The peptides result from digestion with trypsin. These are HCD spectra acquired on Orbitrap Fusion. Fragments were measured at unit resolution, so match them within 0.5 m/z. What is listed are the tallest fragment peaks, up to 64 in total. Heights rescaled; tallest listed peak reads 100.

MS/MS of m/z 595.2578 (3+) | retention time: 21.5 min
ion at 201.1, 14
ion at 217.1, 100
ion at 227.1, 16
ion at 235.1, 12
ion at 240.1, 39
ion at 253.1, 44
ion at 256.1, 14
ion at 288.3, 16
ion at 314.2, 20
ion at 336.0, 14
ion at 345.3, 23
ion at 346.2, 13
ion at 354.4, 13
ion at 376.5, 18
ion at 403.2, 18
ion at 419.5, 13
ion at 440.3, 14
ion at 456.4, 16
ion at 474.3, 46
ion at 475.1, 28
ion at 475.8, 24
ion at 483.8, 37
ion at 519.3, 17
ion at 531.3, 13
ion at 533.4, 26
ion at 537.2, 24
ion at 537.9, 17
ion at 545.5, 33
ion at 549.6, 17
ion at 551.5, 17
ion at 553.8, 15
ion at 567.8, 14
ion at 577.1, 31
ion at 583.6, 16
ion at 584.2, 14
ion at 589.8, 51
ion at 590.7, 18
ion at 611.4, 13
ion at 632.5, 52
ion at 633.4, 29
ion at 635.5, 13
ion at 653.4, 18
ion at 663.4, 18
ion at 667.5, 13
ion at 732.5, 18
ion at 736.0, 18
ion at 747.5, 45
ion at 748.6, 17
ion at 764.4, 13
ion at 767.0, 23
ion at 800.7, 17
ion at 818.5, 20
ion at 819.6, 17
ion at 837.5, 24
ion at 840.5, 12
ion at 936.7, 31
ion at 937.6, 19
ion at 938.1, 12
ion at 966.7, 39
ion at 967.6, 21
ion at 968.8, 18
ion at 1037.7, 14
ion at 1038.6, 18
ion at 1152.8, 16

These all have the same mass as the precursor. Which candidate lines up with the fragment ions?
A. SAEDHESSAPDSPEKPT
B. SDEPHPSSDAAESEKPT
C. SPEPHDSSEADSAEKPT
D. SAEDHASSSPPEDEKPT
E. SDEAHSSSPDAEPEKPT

C
Matching b and y ions: 6 for A, 6 for B, 19 for C, 9 for D and 5 for E.

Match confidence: near certain, 99%
Labelled peaks: y2 = 217.1 | y3 = 345.3 | y5 = 545.5 | y6 = 632.5 | y7 = 747.5 | y8 = 818.5 | y14^2+ = 736.0 | y15^2+ = 800.7 | b3 = 314.2 | b6 = 663.4 | b8 = 837.5 | b8^2+ = 419.5 | b9 = 966.7 | b9^2+ = 483.8 | b10 = 1037.7 | b10^2+ = 519.3 | b11 = 1152.8 | b11^2+ = 577.1 | y4-18 = 456.4 | b7-18 = 732.5 | b12-18^2+ = 611.4 | y4 or y9^2+ = 474.3 | y7 13C = 748.6 | b9 13C = 967.6